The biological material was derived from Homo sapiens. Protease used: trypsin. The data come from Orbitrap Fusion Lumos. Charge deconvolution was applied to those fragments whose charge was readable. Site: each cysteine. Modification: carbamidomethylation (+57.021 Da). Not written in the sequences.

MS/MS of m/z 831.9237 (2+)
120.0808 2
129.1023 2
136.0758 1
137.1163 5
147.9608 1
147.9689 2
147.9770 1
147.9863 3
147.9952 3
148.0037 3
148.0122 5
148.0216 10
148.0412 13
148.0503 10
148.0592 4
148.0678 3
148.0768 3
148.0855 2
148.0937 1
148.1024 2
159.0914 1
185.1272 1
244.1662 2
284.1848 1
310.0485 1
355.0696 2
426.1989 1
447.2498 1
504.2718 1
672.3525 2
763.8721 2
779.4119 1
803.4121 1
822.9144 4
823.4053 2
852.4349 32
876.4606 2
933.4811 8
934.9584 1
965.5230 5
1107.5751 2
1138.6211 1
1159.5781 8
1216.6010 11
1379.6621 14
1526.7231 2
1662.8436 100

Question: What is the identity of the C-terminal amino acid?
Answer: Arginine (R).

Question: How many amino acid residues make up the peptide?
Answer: It has 15 residues.

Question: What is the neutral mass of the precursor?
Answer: 1661.833 Da, the result of (m/z minus 1.00728) times 2.

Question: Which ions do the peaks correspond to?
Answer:
precursor	1662.8436
y13	1379.6621
y12	1216.6010
y11	1159.5781
y9	933.4811
precursor-18^2	822.9144
y14	1526.7231
y8	876.4606
immonium F	120.0808
precursor-17^2	823.4053
y14^2	763.8721
immonium Y	136.0758
b3	447.2498
b4	504.2718
y1	185.1272
b2	284.1848
y7	779.4119

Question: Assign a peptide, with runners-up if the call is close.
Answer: {"K(+8)FYGPEGPYGVFAGR(+10)": "very high"}

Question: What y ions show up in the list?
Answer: y1, y7, y8, y9, y11, y12, y13 and y14.

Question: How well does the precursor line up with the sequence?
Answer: The error is +0.5 ppm, given a calculated m/z of 831.9233.